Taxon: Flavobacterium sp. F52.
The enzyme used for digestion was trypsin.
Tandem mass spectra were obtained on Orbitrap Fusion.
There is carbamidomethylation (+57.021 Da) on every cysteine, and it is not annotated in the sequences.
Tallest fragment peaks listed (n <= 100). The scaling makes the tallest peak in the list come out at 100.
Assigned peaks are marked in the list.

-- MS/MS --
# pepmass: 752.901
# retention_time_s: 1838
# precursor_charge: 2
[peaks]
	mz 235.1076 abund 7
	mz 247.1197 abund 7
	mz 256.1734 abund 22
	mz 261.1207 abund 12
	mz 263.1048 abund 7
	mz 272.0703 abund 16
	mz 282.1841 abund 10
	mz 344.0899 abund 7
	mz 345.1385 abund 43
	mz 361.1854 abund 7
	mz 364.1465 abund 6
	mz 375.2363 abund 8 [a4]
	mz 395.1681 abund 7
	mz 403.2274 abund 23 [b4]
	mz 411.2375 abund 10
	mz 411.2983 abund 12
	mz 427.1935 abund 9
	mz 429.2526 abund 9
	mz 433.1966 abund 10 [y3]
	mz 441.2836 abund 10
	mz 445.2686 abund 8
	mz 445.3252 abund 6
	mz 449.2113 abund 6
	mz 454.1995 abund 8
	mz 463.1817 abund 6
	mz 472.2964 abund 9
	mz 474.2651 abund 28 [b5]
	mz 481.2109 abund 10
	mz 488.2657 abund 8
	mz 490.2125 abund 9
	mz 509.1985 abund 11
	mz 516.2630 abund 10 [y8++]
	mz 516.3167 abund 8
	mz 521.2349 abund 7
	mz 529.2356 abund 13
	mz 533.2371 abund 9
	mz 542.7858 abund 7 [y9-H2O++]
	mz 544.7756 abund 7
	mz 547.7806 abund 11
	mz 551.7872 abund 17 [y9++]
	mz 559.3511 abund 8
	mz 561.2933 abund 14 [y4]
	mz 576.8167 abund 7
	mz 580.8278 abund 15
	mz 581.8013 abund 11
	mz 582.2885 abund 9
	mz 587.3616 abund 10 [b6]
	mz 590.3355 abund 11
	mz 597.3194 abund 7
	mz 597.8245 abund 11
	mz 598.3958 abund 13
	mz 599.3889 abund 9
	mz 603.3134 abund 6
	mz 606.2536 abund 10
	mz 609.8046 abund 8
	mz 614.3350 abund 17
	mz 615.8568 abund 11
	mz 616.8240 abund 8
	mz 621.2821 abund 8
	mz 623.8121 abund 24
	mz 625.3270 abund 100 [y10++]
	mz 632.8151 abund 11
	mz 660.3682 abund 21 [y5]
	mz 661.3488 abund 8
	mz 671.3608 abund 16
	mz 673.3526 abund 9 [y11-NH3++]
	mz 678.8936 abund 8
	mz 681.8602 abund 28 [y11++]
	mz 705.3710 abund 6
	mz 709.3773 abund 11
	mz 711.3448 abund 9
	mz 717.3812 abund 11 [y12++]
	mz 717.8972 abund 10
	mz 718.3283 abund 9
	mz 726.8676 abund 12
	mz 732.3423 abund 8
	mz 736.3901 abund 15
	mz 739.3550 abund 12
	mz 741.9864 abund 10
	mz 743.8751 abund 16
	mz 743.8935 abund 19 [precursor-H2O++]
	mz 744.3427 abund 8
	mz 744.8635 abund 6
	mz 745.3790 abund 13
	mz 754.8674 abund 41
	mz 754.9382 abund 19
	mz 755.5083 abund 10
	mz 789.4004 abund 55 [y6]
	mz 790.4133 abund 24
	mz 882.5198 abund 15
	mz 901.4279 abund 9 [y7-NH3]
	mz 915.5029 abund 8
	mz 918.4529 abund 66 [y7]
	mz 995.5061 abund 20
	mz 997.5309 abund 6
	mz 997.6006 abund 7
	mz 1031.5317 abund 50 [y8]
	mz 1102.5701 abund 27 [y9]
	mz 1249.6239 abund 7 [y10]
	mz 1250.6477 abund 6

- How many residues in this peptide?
  Length: 13 residues.

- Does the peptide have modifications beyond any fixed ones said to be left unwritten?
  No, there is none to report.

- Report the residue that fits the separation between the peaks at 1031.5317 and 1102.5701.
  Spacing 71.0384 -> alanine (A), residue mass 71.0371.

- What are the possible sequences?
  AALFAIEEVKEER [99%]

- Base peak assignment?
  The identity of the m/z 625.3270 peak is y10++: the last 10 residues (FAIEEVKEER), charge 2+.

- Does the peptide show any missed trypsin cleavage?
  After K10; 1 in total.